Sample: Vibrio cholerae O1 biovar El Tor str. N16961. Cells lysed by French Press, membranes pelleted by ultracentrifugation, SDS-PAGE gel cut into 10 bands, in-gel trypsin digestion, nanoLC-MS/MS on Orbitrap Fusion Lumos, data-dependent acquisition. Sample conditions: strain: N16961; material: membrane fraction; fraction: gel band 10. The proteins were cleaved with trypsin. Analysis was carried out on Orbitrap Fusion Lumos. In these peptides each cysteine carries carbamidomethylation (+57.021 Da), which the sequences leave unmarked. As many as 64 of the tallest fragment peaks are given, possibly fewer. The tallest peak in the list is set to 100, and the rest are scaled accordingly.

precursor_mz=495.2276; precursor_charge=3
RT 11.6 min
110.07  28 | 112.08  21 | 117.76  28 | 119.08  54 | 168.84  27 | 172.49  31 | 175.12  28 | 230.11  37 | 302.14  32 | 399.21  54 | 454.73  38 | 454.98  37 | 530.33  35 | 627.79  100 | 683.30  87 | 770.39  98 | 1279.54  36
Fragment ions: 627.79 -> y11++ | 770.39 -> y7+ | 683.30 -> y12-NH3++ | 399.21 -> y3+ | 230.11 -> b2+ | 175.12 -> y1+ | 110.07 -> imm(H)
Peptide: TQDMTHGNSLSHR
Match confidence: probable
Other candidates: none
Theoretical neutral mass: 1482.6634 Da
Precursor error: -1.6 ppm
Share of listed intensity explained: 56%
Bond coverage: 4 of 12
Source protein: Large ribosomal subunit protein uL3 (rplC, Q9KNY4)
Residues: 129-141
Organism: Vibrio cholerae